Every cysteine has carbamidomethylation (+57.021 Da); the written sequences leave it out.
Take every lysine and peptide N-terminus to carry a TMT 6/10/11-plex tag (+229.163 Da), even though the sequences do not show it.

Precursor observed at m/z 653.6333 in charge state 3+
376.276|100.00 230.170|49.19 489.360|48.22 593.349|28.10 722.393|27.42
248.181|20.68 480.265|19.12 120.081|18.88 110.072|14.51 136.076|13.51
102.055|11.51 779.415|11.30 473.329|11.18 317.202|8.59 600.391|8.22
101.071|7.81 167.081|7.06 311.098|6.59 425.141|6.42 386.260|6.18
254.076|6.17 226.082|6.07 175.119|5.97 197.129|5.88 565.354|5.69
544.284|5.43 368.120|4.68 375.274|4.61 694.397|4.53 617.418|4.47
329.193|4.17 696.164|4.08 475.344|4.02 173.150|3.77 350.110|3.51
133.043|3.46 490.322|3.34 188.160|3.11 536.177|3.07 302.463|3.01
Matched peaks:
y1+ +K	376.276
y2+ +L	489.360
y3+ +Q	617.418
b1+ +S	317.202
b2+ +Y	480.265
b3+ +L	593.349
b4+ +E	722.393
b5+ +G	779.415
y3-NH3+	600.391
a3+	565.354
a4+	694.397
immonium Q	101.071
immonium E	102.055
immonium Y	136.076
intact tag	230.170
First choice: SYLEGS(ph)S(ph)DNQLK
Confidence: 0.99
Modified residues: phosphorylation on S6 and phosphorylation on S7
Calculated mass: 1957.8841 Da
Precursor error: -3.1 ppm
Explained intensity: 68%
Protein match: Probable ATP-dependent RNA helicase DDX20 (DDX20, Q9UHI6)
Protein positions: 672-683
Taxon: Homo sapiens
Order not fixed by the main ion series: S6-N9

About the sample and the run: This sample is of Homo sapiens origin. Sample conditions: strain: MCF-7; material: cells; mixed conditions: estrogen; estrogen plus rapamycin. Data were collected on Q Exactive.